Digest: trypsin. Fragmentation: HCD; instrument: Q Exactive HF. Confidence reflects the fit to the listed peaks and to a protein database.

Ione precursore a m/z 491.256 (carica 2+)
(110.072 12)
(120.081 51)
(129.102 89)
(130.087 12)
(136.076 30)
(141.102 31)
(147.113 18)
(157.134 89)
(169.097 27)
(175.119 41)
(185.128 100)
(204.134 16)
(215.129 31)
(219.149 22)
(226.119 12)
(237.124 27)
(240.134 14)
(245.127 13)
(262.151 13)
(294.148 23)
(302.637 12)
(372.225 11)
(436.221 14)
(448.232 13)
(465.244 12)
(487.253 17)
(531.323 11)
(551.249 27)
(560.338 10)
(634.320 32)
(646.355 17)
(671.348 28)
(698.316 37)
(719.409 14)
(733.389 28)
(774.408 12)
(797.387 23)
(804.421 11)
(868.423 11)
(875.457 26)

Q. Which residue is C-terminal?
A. Lysine, written K.

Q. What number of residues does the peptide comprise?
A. Its length is 9 residues.

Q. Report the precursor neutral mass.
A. 980.497 Da, calculated as (m/z − 1.00728) × 2.

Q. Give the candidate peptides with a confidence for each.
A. LAVFDAAM(+15.99)K
Assignment confidence: 99%

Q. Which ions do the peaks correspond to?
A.
185.128,b2
157.134,a2
129.102,y1-H2O
120.081,imm(F)
698.316,y6
634.320,y6-CH4SO
733.389,y7-CH4SO
551.249,y5
797.387,y7
294.148,y2
147.113,y1
487.253,y5-CH4SO
436.221,y4
130.087,y1-NH3
804.421,y8-CH4SO
868.423,y8
372.225,y4-CH4SO

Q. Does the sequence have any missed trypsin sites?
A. Zero missed sites.

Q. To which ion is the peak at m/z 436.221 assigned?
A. That peak, m/z 436.221, is y4: the last 4 residues (AAMK), charge 1+.